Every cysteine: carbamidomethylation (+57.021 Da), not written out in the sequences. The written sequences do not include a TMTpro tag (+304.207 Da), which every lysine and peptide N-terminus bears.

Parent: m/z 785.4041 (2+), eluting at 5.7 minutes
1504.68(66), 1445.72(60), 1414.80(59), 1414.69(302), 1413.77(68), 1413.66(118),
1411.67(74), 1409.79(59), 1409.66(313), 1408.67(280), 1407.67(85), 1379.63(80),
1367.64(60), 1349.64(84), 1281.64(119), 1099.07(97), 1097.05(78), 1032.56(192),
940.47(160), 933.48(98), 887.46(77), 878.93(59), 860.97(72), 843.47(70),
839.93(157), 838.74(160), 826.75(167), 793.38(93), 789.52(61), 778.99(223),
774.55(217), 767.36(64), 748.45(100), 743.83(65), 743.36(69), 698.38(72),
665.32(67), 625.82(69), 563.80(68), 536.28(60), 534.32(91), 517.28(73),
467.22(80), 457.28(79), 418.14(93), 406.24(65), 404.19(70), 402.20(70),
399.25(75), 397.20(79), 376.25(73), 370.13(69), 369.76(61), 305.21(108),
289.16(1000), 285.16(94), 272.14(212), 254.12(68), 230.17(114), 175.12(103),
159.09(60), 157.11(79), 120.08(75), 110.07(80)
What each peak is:
mz,ion
175.12,y1 +R
289.16,y2 +N
404.19,y3 +D
517.28,y4 +L
376.25,b1 +A
536.28,b2 +C
665.32,b3 +E
793.38,b4 +Q
940.47,b5 +F
1281.64,b8 +LLD
157.11,y1-H2O
272.14,y2-NH3
887.46,y7-H2O
418.14,internal CEQ
120.08,immonium F
305.21,cleaved tag
Interpretation: ACEQFLLDNR (confidence 0.99)
PTMs: only the fixed ones | Chemical formula: C61[13C]7H109N17[15N]2O21S | Mass error: -0.3 ppm | Bond coverage: 9 of 9 | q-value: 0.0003 | Protein match: Isoform 2 of Acyl-coenzyme A thioesterase 11 (ACOT11, Q8WXI4-2)

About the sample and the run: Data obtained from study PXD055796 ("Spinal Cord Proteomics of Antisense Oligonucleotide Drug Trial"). The sample analysed here came from Homo sapiens. Recorded for this sample: run type: fraction series; material: spinal cord tissue; extract: high-pH reversed-phase peptide fraction; fraction: 62. Digestion enzyme: trypsin. The spectra come from Orbitrap Astral, and fragmentation was by HCD.